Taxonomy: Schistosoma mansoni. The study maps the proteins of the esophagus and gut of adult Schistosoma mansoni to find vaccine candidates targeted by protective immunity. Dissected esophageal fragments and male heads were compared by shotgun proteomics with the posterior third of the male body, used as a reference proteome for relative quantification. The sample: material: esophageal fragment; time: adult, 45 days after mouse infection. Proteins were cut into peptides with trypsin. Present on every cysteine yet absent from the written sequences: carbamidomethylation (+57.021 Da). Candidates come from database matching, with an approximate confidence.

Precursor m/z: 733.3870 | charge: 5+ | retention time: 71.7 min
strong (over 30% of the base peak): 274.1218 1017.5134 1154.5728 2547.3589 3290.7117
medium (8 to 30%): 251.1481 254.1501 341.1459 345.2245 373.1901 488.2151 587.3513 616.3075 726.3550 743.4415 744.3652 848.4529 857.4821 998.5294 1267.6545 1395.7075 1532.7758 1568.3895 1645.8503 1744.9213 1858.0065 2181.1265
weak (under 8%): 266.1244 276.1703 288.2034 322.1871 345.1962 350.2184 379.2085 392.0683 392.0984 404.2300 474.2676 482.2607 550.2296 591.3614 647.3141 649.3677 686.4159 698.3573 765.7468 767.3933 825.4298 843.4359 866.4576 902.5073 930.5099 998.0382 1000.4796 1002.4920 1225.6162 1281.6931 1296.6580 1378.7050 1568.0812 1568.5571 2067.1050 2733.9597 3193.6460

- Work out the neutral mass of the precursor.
  First m/z − 1.00728, then × 5: 3661.899 Da.

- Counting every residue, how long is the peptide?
  It has 32 residues.

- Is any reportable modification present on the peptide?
  No, none to report.

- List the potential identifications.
  * CIVPNEFKQPGVIDAHLVLHQLHCNGVLEGIR - 99%

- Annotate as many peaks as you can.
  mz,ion
288.2034,y2
345.2245,y3
474.2676,y4
587.3513,y5
686.4159,y6
743.4415,y7
857.4821,y8
1017.5134,y9
1154.5728,y10
1267.6545,y11
1395.7075,y12
698.3573,y12 2+
1532.7758,y13
1645.8503,y14
1744.9213,y15
1858.0065,y16
998.0382,y17 2+
2181.1265,y19
2547.3589,y23
3193.6460,y28
3290.7117,y29
274.1218,b2
373.1901,b3
1000.4796,y9-NH3
345.1962,a3
251.1481,internal HL
254.1501,internal PGV
266.1244,internal HQ
276.1703,internal FK
322.1871,internal AHL
341.1459,internal PNE
350.2184,internal HLV
379.2085,internal LHQ
404.2300,internal FKQ
482.2607,internal PGVID
488.2151,internal PNEF
616.3075,internal PNEFK
744.3652,internal PNEFKQ

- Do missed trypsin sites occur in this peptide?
  Missed cleavage count: 1; located after K8.

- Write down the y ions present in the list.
  y2, y3, y4, y5, y6, y7, y8, y9, y10, y11, y12, y13, y14, y15, y16, y17, y19, y23, y28 and y29.

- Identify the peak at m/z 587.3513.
  It is y5 at m/z 587.3513: the last 5 residues (LEGIR), charge 1+.